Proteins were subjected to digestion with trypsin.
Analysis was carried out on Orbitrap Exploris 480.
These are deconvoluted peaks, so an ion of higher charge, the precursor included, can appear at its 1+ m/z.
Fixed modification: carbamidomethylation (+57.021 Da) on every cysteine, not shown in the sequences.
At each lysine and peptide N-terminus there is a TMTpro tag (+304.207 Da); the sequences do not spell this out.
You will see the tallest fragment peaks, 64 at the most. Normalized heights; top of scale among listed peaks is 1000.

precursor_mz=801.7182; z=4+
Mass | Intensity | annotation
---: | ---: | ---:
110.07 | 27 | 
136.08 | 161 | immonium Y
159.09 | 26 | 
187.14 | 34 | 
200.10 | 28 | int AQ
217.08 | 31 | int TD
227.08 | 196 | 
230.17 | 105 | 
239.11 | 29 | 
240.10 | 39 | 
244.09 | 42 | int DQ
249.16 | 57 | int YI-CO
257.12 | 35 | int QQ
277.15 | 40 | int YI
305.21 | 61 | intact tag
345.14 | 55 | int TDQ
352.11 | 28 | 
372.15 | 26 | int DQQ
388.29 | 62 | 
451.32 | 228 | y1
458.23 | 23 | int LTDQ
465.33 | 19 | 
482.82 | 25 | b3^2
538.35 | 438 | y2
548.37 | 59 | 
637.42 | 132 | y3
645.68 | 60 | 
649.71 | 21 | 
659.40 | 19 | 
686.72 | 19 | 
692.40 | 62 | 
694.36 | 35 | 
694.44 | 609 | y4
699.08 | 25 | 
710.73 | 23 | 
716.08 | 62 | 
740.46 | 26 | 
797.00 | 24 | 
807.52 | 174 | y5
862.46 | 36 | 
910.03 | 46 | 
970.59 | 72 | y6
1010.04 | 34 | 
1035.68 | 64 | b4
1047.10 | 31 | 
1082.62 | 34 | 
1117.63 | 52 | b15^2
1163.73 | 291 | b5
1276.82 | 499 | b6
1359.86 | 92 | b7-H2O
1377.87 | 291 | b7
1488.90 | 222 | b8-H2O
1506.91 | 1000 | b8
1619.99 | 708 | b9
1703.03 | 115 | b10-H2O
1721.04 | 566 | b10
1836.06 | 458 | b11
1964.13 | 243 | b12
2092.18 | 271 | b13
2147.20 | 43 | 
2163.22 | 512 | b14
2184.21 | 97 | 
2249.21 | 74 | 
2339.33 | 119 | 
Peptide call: KLNAQLTELTDQQAAYIGVSK [0.99]
Elemental formula: C124[13C]21H242N30[15N]6O43
Explained intensity: 83%
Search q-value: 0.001
Neutral mass: 3202.844 Da
Order taken from the database: K1-N3